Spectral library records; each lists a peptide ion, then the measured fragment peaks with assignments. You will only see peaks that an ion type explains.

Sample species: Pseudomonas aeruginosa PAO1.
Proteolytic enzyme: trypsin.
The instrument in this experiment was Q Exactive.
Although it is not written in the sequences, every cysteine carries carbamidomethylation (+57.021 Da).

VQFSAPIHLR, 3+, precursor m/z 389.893
175.119 (64.1) (y(1))
211.108 (10.1) (b(2)-NH3)
288.205 (14.9) (y(2))
318.203 (62.6) (y(5)^2)
408.237 (13.8) (y(3)-NH3)
425.259 (44.4) (y(3))
538.346 (24.2) (y(4))
635.396 (100.0) (y(5))
P(correct): 0.99